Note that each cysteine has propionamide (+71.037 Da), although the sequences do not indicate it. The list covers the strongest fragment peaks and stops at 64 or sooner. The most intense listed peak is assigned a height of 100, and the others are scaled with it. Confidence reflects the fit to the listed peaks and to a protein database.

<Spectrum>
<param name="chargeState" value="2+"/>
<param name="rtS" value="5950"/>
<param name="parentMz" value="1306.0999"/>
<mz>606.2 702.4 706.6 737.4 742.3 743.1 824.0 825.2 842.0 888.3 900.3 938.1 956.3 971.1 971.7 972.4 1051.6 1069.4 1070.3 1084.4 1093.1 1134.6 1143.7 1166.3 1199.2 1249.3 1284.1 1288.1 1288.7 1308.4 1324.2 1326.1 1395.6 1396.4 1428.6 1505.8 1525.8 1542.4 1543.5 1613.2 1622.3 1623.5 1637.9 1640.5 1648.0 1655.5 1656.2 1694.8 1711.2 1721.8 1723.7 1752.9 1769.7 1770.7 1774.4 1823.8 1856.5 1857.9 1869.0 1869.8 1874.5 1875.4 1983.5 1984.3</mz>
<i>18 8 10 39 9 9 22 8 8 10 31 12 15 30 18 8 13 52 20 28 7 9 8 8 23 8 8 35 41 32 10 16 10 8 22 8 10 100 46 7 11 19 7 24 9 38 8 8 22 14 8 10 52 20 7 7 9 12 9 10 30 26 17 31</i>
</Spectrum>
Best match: YYTAEDVNINTQDIAYMQETTK - 0.99
PTMs: none | Chemical formula: C113H171N27O42S | Monoisotopic mass: 2610.1796 Da | Precursor error: +2.2 ppm | Intensity explained: 55% | From protein: Glu/Leu/Phe/Val dehydrogenase (CPZ25_019405, A0A4P9CF56) | Location: 110-131 | Species: Eubacterium maltosivorans | Observed mass: 2610.185 Da
Peak labels:
m/z 606.2: y5
m/z 737.4: y6
m/z 842.0: b7
m/z 900.3: y7
m/z 938.1: b8-H2O
m/z 956.3: b8
m/z 1069.4: b9
m/z 1070.3: b9 13C
m/z 1084.4: y9
m/z 1166.3: b10-NH3
m/z 1199.2: y10
m/z 1428.6: y12
m/z 1542.4: y13
m/z 1543.5: y13 13C
m/z 1623.5: b14-NH3
m/z 1640.5: b14
m/z 1655.5: y14
m/z 1694.8: b15-NH3
m/z 1769.7: y15
m/z 1770.7: y15 13C
m/z 1869.0: y16
m/z 1869.8: y16 13C
m/z 1874.5: b16
m/z 1875.4: b16 13C

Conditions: Material from Eubacterium maltosivorans was analysed. Sample details: material: cells; time: late exponential phase. Protease: trypsin. Precursors were fragmented using CID; instrument: LTQ Orbitrap. Fragments were measured at unit resolution, so match them within 0.5 m/z.